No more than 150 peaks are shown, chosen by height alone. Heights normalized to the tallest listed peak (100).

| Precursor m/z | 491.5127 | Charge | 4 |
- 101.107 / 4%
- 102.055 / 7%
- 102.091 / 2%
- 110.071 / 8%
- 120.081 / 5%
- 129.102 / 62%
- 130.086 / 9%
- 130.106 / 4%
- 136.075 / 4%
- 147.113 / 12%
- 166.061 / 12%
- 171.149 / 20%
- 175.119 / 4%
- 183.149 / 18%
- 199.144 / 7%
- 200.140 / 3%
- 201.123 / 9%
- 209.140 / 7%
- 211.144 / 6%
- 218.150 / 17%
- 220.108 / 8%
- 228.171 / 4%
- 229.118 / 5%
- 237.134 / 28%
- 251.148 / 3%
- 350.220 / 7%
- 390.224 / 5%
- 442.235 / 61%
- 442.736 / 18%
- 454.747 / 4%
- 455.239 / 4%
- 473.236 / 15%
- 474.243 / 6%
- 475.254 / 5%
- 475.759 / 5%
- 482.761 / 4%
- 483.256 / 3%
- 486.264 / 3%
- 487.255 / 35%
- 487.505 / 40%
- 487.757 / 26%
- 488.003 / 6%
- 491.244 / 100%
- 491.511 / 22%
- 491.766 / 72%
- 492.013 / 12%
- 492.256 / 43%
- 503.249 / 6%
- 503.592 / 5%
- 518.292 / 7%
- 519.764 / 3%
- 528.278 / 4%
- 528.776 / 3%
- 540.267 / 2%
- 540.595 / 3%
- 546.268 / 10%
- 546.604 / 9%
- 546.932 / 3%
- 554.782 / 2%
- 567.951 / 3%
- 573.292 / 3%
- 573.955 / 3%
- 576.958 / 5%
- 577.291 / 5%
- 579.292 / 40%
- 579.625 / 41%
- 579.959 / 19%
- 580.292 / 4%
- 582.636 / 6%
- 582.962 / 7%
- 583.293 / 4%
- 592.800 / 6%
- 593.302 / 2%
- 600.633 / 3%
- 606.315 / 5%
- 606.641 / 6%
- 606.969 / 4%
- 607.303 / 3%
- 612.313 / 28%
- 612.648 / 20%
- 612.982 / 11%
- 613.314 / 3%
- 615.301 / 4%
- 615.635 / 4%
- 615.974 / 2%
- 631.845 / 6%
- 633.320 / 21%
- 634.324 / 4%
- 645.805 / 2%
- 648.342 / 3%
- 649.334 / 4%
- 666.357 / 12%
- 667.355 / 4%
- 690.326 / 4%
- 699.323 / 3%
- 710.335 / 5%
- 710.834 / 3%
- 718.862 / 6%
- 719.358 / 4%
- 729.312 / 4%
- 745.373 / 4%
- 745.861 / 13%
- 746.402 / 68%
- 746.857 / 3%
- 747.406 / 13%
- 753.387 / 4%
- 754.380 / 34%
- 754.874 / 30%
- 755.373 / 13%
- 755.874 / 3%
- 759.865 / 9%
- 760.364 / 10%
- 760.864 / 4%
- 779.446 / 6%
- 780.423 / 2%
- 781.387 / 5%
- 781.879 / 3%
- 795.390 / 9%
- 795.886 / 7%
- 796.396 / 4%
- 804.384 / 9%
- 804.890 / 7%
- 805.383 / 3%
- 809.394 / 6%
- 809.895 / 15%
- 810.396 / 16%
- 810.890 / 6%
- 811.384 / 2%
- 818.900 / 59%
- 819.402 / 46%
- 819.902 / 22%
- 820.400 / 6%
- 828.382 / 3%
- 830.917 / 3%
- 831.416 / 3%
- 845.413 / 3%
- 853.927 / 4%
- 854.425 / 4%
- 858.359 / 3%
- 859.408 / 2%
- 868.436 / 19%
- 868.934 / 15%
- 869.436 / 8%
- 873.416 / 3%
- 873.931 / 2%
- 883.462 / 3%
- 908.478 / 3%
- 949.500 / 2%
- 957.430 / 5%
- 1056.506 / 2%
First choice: KVVEAGRDAEELYREAK
Estimated confidence: 0.99
Next best: none
Modifications: none
Elemental formula: C84H139N25O29
Mass error: +2.4 ppm
Share of listed intensity explained: 50%
Species: Akkermansia muciniphila
Precursor neutral mass: 1962.022 Da
Residues the ladder does not order: G6-D8, A9-E10, Y13-E15
Explained peaks: y1-H2O = 129.102; y14(2+) = 818.900; y14(2+) M+1 = 819.402; y15(3+) M+1 = 579.625; y15(3+) = 579.292; parent-NH3(4+) M+1 = 487.505; parent-NH3(4+) = 487.255; y13(2+) = 754.380; y16(3+) = 612.313; parent-NH3(4+) M+2 = 487.757; y14(2+) M+2 = 819.902; parent(4+) = 491.511; y16(3+) M+1 = 612.648; int(VV-CO) = 171.149; y15(3+) M+2 = 579.959; y15(2+) = 868.436; y2 = 218.150; y14-H2O(2+) M+1 = 810.396; y15(2+) M+1 = 868.934; y14-H2O(2+) = 809.895; y13-NH3(2+) = 745.861; y1 = 147.113; y5 = 666.357; y16(3+) M+2 = 612.982; y14(3+) = 546.268; y1-NH3 = 130.086; y14(3+) M+1 = 546.604; y2-NH3 = 201.123; y15(2+) M+2 = 869.436; Imm-E = 102.055; int(VV) = 199.144; y12(2+) = 718.862; b2-NH3 = 211.144; parent-NH3(4+) M+3 = 488.003; y6 = 779.446; b15(3+) = 582.636; y14(2+) M+3 = 820.400; y13(3+) = 503.249; b11(2+) = 592.800; int(VE) = 229.118; y6(2+) = 390.224; b16(3+) = 606.315; Imm-Y = 136.075; y15(3+) M+3 = 580.292; y1-H2O M+1 = 130.106; a1 = 101.107; b10(2+) = 528.278; b12(2+) = 649.334; y7(2+) = 454.747; y12(2+) M+1 = 719.358; y13-H2O(2+) = 745.373; b2 = 228.171; y5 M+1 = 667.355; b9-NH3(2+) = 455.239; y5-H2O = 648.342; y7 = 908.478; b10(2+) M+1 = 528.776; y16(3+) M+3 = 613.314; b10-NH3(2+) = 519.764; y4-NH3 = 486.264; y2-H2O = 200.140; y9(2+) = 554.782; b11(2+) M+1 = 593.302

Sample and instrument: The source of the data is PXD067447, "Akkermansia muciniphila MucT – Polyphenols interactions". The sample is from Akkermansia muciniphila ATCC BAA-835. Conditions of this sample: strain: MucT (ATCC BAA-835); material: cells; medium: basal medium; treatment: vehicle control; time: 21 h. The protease here was trypsin. Note that the data were acquired on Orbitrap Exploris 480 with HCD fragmentation.